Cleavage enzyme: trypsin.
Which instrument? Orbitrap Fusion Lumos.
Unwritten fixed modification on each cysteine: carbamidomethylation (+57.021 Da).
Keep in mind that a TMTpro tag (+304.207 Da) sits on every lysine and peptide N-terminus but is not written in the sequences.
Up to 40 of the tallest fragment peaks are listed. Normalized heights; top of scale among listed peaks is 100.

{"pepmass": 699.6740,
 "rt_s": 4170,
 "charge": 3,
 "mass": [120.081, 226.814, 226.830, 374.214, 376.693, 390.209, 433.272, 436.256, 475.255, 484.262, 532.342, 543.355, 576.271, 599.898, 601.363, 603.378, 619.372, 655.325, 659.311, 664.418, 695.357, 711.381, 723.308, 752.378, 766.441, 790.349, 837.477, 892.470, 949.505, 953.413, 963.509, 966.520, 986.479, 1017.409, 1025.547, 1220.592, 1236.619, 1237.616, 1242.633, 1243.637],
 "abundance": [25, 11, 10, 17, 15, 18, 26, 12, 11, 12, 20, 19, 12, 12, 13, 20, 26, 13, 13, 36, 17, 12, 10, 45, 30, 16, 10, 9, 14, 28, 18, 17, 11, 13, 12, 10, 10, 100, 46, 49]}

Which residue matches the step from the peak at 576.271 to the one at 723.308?
Delta = 147.037; match: methionine (M) with oxidation (residue mass 147.035).

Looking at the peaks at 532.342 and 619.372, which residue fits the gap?
gap=87.030; residue=serine (S); residue mass=87.032

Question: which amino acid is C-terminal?
Arginine, i.e. R.

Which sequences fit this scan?
QVSFNSIYMM[Oxidation]ADSGAR
Probability correct: 0.95

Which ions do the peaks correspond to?
120.081 = F immonium, 390.209 = y4, 433.272 = b1, 532.342 = b2, 576.271 = y6, 601.363 = b3-H2O, 619.372 = b3, 659.311 = y7-CH4SO, 723.308 = y7, 766.441 = b4, 790.349 = y8-CH4SO, 949.505 = b6-H2O, 953.413 = y9-CH4SO, 1017.409 = y9

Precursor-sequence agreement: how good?
The computed m/z is 699.6737; the error is therefore +0.5 ppm.

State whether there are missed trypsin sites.
None were missed.

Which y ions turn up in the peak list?
y4, y6, y7 and y9.